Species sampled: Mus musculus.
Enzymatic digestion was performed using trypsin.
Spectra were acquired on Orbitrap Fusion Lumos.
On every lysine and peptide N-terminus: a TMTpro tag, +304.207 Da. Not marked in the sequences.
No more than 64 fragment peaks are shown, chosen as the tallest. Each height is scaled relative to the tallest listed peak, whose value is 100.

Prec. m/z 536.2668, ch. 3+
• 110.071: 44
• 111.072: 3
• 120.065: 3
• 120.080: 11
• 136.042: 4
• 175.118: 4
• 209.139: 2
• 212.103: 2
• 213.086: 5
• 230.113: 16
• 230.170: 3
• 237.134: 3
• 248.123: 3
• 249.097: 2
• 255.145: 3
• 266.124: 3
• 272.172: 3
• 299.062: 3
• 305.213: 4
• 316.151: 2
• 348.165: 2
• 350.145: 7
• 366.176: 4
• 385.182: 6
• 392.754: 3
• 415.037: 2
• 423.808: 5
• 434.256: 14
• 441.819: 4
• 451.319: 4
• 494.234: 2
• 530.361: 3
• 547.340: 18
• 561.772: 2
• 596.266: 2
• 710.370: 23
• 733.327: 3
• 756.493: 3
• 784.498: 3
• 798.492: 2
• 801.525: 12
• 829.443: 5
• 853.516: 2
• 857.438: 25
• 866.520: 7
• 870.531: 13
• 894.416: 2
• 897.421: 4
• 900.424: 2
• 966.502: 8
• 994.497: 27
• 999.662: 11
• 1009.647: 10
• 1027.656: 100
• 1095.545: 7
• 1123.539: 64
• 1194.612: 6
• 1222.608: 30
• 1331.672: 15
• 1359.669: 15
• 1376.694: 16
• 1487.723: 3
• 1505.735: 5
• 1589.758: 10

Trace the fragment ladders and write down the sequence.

The precursor ion (m/z 536.2668, charge 3+) has a neutral mass of 1605.779 Da.

y ladder, read from the C-terminal end, beginning with water plus a proton (19.018):
y1 120.065: +101.047 = T
y2 248.123: +128.058 = Q
y3 385.182: +137.059 = H
y ion 897.421: +512.239 = a gap (residues unknown)
Interval from the last y ion to the full peptide (MH+): 709.36 = a gap (residues unknown)

Starting from a proton (1.007), the b series reads from the N-terminus:
b1 434.256: +433.249 = E with the terminal +304.21
b2 547.340: +113.084 = L/I
b3 710.370: +163.030 = M(+31.99)
b4 857.438: +147.068 = F
b5 994.497: +137.059 = H
b6 1123.539: +129.042 = E
b7 1222.608: +99.069 = V
b8 1359.669: +137.061 = H
b9 1487.723: +128.054 = Q
From: last b ion; to: whole peptide (MH+ - H2O); difference: 101.05 = T

Answer: the peptide is ELM[Dioxidation]FHEVHQT, with calculated mass 1605.778 Da. These steps cannot tell L from I.

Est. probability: 0.90
Peak identities:
ion	m/z
b6	1123.54
immonium H	110.07
b7	1222.61
b5	994.50
b4	857.44
b3	710.37
b2	547.34
y2-H2O	230.11
b8	1359.67
a8	1331.67
b1	434.26
immonium F	120.08
a5	966.50
a6	1095.55
a7	1194.61
y3	385.18
a4	829.44
intact tag	305.21
internal-HEV	366.18
y7	897.42
y2	248.12
y1	120.07
internal-VH	237.13
internal-HQ	266.12
b9	1487.72
y6-NH3	733.33
y5-NH3	596.27
internal-HEV-H2O	348.17
internal-VH-CO	209.14
internal-EVHQ	494.23